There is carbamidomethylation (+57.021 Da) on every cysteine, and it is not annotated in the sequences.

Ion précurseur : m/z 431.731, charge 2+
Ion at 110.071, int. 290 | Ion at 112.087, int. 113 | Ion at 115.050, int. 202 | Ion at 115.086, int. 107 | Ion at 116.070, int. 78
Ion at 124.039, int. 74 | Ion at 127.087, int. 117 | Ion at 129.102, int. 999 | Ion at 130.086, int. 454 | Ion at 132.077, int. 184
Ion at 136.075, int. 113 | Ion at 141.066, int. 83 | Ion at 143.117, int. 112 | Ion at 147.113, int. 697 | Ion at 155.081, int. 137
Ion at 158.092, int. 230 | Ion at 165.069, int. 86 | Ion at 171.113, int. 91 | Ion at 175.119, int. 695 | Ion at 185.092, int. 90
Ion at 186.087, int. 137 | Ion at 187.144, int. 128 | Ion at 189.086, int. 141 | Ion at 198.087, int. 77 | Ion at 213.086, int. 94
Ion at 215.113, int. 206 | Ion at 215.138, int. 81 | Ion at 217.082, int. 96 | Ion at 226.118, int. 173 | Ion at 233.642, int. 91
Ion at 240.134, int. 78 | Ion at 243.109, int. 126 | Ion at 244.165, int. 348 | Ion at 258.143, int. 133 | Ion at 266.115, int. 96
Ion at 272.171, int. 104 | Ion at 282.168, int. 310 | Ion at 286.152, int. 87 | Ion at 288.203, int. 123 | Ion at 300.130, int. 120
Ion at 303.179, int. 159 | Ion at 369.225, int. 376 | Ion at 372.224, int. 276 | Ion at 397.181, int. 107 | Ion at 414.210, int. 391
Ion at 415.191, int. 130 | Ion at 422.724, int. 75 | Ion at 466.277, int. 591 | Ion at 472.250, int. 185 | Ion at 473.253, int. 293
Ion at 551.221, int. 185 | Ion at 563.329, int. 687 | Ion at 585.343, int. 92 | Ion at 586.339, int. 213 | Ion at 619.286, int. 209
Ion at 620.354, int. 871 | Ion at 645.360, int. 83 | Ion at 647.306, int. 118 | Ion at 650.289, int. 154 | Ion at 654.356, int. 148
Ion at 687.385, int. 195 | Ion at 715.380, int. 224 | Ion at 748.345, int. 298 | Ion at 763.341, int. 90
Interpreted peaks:
- 112.087: imm(R-NH3)
- 115.050: b2
- 158.092: y1-NH3
- 175.119: y1
- 215.113: a3
- 233.642: y4(2+)
- 243.109: b3
- 272.171: y2
- 282.168: y5(2+)
- 300.130: b4
- 369.225: y3
- 397.181: b5
- 422.724: prec-H2O(2+)
- 466.277: y4
- 563.329: y5
- 620.354: y6
First choice: GGQGPPPPR
Confidence in the match: 99%
Alternative assignments: nothing close
Modifications: none
Formula: C37H59N13O11
Calculated mass: 861.4457 Da
Bonds covered: 7 of 8
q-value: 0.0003
From protein: Protein PRRC2A (Prrc2a, Q7TSC1)
Location: 908-916
Protein's organism: Mus musculus
Precursor neutral mass: 861.447 Da
Residues whose order the peaks leave open: none

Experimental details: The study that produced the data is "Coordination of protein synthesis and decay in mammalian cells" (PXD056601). Material from Mus musculus was analysed. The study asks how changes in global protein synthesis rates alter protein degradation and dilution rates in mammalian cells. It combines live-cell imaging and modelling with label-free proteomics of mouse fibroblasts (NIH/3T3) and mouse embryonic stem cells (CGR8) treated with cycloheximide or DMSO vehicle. Peptides were generated by digestion with trypsin. Spectra from Orbitrap Exploris 480, fragmentation method HCD.